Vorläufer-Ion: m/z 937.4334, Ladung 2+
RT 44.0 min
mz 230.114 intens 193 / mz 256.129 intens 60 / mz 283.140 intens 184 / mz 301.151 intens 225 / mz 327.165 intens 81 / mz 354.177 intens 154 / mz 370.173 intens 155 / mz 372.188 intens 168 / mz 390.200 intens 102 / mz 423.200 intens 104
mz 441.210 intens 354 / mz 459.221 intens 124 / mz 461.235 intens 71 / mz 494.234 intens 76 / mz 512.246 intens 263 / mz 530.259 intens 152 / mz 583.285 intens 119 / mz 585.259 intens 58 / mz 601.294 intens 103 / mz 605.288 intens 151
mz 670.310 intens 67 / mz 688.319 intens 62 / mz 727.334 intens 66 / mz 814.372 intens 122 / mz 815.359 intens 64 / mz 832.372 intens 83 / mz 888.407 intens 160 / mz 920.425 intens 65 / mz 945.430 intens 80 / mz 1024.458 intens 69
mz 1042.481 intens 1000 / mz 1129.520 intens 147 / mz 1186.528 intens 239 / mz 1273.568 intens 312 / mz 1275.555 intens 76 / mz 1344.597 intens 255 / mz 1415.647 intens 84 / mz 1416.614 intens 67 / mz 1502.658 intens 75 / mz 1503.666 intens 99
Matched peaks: y12+ = 1042.48 | b6-H2O+ = 441.21 | y15+ = 1273.57 | b7-H2O+ = 512.25 | y16+ = 1344.60 | y14+ = 1186.53 | b4+ = 301.15 | b3+ = 230.11 | b4-H2O+ = 283.14 | b5+ = 372.19 | y10+ = 888.41 | b5-H2O+ = 354.18 | b7+ = 530.26 | y7+ = 605.29 | y13+ = 1129.52 | b6+ = 459.22 | b11-H2O+ = 814.37 | b8-H2O+ = 583.29 | b8+ = 601.29 | y4+ = 390.20 | y18+ isotope = 1503.67 | y17+ = 1415.65 | b11+ = 832.37 | y11+ = 945.43 | y18+ = 1502.66 | y5+ = 461.24 | y12-H2O+ = 1024.46 | b9-H2O+ = 670.31 | b10-H2O+ = 727.33 | b9+ = 688.32 | y14-NH3++ = 585.26
Peptide call: SAAAASAASGSPGPGEGSAGGEK, confident, 99%
Mods: none; Calculated mass: 1872.8450 Da; Source protein: Transcription intermediary factor 1-beta (TRIM28, Q13263); Protein positions: 9-31; Residues the ladder does not order: S1-A3, P14-E16, G17-S18, G20-K23

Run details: Organism: Homo sapiens. Sample details: material: colorectal tissue, microdissected cells (FFPE); clinical group: adenoma. Fragmentation by HCD.